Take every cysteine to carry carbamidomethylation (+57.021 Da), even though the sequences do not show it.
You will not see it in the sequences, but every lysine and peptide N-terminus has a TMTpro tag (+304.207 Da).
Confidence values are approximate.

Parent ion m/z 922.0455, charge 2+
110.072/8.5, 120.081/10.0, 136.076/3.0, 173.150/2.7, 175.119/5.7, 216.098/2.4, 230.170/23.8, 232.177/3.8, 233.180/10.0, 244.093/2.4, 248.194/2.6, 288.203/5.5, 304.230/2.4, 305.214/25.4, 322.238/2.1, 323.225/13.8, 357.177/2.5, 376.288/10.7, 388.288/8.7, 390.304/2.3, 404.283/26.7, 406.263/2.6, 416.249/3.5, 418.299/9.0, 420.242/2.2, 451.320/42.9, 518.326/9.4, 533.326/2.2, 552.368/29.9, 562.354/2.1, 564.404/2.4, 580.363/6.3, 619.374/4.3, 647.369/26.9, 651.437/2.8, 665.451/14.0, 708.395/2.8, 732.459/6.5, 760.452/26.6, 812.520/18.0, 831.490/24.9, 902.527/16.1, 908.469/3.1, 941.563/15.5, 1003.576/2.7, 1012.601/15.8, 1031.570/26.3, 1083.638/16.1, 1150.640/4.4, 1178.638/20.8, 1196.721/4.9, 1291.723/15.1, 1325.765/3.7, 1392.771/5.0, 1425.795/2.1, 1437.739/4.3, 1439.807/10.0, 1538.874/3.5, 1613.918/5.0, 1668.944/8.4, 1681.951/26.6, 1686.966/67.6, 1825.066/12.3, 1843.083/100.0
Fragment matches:
y1	451.320
y2	552.368
y3	665.451
y4	812.520
y5	941.563
y6	1012.601
y7	1083.638
y8	1196.721
y9	1325.765
y10	1439.807
b1	404.283
b2	518.326
b3	647.369
b4	760.452
b5	831.490
b6	902.527
b7	1031.570
b8	1178.638
b9	1291.723
b10	1392.771
a1	376.288
a3	619.374
a4	732.459
a7	1003.576
a8	1150.640
precursor	1843.083
int(NE-CO)	216.098
int(NE)	244.093
int(NEL)	357.177
Imm-F	120.081
tag ion	305.214
Putative peptide: VNELAAEFITK
Confidence: 99%
Next best: -
Molecular formula: C72[13C]14H141N15[15N]4O24
Theoretical neutral mass: 1842.0748 Da
Precursor error: +0.9 ppm
Share of listed intensity explained: 67%
Backbone bonds with an ion: 10 of 10
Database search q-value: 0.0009
Organism: Python bivittatus
Stretches of unproven order: none

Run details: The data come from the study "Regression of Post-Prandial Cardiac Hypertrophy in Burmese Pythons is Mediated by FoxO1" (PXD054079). Species sampled: Python bivittatus. Sample details: material: heart ventricle tissue; mixed: pooled feeding timepoints (TMT multiplex). Proteolysis was carried out with trypsin. Measured on Q Exactive HF-X. The software merged each recognised isotope cluster into one peak at charge 1.